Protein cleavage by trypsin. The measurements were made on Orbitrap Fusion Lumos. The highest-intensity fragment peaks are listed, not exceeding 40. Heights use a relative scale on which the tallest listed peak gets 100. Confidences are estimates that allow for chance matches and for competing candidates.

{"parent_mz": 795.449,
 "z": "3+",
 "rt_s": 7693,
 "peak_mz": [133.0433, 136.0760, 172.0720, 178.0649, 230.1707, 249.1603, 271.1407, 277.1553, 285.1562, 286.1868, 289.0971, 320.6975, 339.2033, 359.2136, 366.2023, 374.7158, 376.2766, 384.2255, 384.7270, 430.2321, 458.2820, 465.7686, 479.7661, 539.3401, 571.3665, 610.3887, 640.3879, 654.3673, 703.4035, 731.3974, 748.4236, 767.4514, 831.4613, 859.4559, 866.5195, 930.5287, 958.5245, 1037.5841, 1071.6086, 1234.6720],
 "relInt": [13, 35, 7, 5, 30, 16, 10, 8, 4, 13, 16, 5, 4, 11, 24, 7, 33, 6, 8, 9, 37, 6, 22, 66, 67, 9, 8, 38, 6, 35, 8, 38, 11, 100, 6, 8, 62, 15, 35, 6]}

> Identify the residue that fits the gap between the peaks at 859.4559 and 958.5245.
It works out to 99.0686, which fits valine (V) (residue mass 99.0684).

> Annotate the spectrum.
{"y_1 +K[TMT6plex]": 376.2766, "y_2 +Y": 539.3401, "y_3 +D": 654.3673, "y_4 +I": 767.4514, "y_4++": 384.2255, "y_5 +V": 866.5195, "y_7 +GN": 1037.5841, "b_1 +[TMT6plex]-E": 359.2136, "b_2 +V": 458.2820, "b_3 +I": 571.3665, "b_4 +C[Carbamidomethyl]": 731.3974, "b_5 +Q": 859.4559, "b_6 +V": 958.5245, "b_7 +L": 1071.6086, "b_8 +Y": 1234.6720, "a_4": 703.4035, "a_5": 831.4613, "a_6": 930.5287, "internal-GN": 172.0720, "internal-LY-CO": 249.1603, "internal-GNV": 271.1407, "internal-LY": 277.1553, "internal-LGN": 285.1562, "internal-C[Carbamidomethyl]Q": 289.0971, "C(cam) immonium": 133.0433, "Y immonium": 136.0760, "intact tag": 230.1707}

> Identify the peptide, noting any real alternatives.
* [TMT6plex]-EVIC[Carbamidomethyl]QVLYLGNVIDYK[TMT6plex]: 99%